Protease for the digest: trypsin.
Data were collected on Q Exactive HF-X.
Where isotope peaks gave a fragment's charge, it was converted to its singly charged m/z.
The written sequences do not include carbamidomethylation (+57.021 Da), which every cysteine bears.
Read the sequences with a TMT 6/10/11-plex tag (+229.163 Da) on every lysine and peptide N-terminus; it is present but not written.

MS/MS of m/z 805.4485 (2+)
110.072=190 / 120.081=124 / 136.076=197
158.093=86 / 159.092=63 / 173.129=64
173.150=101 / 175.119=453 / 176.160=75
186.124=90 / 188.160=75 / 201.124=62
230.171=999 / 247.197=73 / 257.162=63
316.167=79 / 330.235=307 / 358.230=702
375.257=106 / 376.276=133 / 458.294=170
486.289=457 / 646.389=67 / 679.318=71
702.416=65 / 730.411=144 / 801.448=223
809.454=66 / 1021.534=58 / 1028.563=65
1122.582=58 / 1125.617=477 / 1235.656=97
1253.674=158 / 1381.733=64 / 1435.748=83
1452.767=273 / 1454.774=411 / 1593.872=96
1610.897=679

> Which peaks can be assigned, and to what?
ion	m/z
y1 +R	175.119
y6	646.389
y7 +Y	809.454
b1 +Q	358.230
b2 +Q	486.289
b4 +PF	730.411
b5 +A	801.448
b7 +YG	1021.534
b8 +T	1122.582
b9 +L	1235.656
y1-NH3	158.093
y2-NH3	257.162
a1	330.235
a2	458.294
a4	702.416
int TV-CO	173.129
int TV	201.124
int PFA	316.167
imm. F	120.081
imm. Y	136.076
whole tag	230.171

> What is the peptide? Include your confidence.
QQPFAYGTLTVR
ID confidence: almost certain, 99%

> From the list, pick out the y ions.
y1, y6 and y7.